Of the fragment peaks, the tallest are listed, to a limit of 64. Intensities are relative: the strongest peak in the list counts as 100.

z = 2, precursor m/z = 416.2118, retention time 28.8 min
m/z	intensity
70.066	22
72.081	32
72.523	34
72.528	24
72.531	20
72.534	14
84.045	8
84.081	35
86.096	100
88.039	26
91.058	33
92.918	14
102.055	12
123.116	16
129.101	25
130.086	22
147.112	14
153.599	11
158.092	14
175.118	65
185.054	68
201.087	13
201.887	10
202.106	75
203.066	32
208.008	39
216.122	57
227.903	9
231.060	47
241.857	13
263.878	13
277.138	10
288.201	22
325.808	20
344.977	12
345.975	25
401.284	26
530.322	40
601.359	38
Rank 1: DDAELLR (99%)
PTMs: none
Intensity explained: 39%
Bond coverage: 5 of 6
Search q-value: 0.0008
Protein match: ATP-binding protein (NITMOv2_0506, A0A0K2G8N2)
Species: Nitrospira moscoviensis
Annotation: 84.05: imm. E-H2O, 86.10: imm. L/I, 88.04: a1, 102.06: imm. E, 158.09: y1-NH3, 175.12: y1, 203.07: a2, 231.06: b2, 288.20: y2, 401.28: y3, 530.32: y4, 601.36: y5

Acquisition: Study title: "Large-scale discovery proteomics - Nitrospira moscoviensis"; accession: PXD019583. The sample material stems from Nitrospira moscoviensis. Recorded for this sample: run type: fraction series; strain: M-1; genome: NZ_CP011801.1; material: cells; medium: NOB mineral salts medium with nitrite; setting: membrane bioreactor, steady state; extract: soluble protein fraction, high pH reversed-phase fractionated; fraction: high pH fraction 1. Peptides were produced with trypsin as the protease. Instrument for these spectra: Q Exactive.